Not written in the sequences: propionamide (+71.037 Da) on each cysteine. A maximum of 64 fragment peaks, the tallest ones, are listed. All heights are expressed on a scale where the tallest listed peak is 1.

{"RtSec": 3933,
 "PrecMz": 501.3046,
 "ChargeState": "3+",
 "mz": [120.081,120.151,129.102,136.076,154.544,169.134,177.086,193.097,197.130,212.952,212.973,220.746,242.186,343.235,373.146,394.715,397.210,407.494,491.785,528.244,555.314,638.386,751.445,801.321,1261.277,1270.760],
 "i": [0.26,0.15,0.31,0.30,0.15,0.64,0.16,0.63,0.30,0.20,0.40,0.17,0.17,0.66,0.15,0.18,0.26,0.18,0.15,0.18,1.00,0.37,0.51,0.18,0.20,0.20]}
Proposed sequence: LKAPLDIPVPDPVK - probable
Mods: none
Molecular formula: C71H120N16O19
Monoisotopic mass: 1500.8916 Da
Bonds covered: 5 of 13
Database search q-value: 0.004
Protein: Proteasome activator complex subunit 1 (PSME1, Q4U5R3)
Taxon: Bos taurus
Specificity: one end was not made by the enzyme
Order not fixed by the main ion series: L1-K2, A3-D6, P8-V9, P10-D11, P12-K14
Explained peaks: 343.235 (y3) | 555.314 (y5) | 751.445 (y7) | 242.186 (b2) | 638.386 (b6) | 129.102 (y1-H2O) | 197.130 (b4-NH3^2) | 397.210 (internal APLD)

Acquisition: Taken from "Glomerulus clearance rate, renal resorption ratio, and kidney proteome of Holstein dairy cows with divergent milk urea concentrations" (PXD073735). Source organism: Bos taurus. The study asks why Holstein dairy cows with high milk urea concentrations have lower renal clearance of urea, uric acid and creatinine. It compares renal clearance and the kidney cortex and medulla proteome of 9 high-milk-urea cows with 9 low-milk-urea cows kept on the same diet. Sample conditions: strain: German Holstein; material: kidney cortex and medulla; medium: total mixed ration, 15% crude protein. The digest was prepared with trypsin. The mass spectrometer used for acquisition was Q Exactive HF.